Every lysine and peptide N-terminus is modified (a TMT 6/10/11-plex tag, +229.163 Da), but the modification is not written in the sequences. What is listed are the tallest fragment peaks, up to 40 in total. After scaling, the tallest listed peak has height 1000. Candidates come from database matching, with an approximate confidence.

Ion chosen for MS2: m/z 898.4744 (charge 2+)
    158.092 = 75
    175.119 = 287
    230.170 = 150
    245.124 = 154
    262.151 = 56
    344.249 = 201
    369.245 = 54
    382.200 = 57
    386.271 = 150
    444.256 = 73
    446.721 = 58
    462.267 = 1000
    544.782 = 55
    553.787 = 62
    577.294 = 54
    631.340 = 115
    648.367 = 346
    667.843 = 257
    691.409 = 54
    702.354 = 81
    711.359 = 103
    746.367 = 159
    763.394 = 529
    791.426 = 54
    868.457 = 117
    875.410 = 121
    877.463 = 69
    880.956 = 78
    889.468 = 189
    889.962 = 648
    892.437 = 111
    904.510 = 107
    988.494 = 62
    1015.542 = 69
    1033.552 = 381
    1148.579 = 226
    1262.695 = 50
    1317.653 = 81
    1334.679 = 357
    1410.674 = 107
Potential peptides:
  RFDDEITLDSLSR 99%
Modifications: only the fixed ones | Calculated mass: 1794.9315 Da | Mass error: +1.5 ppm | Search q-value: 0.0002 | Organism: Drosophila melanogaster | Precursor neutral mass: 1794.934 Da
Peak annotations: 462.267 [y4], 889.962 [p-NH3^2], 763.394 [b4], 1033.552 [y9], 1334.679 [b9], 648.367 [b3], 175.119 [y1], 667.843 [b9^2], 1148.579 [y10], 889.468 [p-H2O^2], 746.367 [b4-NH3], 245.124 [y2-NH3], 386.271 [b1], 230.170 [whole tag], 875.410 [b5-NH3], 631.340 [b3-NH3], 892.437 [b5], 904.510 [y8], 1410.674 [y12], 711.359 [b10^2], 1317.653 [b9-NH3], 702.354 [b10-H2O^2], 158.092 [y1-NH3], 444.256 [y4-H2O], 1015.542 [y9-H2O], 988.494 [b6-NH3], 553.787 [b7^2], 262.151 [y2], 544.782 [b7-H2O^2], 577.294 [y5], 791.426 [y7]

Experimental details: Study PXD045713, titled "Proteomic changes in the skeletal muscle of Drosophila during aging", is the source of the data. The sample material stems from Drosophila melanogaster. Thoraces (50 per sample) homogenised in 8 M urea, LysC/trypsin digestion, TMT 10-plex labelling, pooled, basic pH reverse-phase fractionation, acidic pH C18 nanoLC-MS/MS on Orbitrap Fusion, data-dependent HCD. Sample conditions: run type: fraction series; strain: w1118; material: thorax (skeletal muscle), male; mixed conditions: age 1 week and 8 weeks; fraction: 12. For digestion, trypsin was used. Mass spectrometer: Orbitrap Fusion. Fragmentation method: HCD.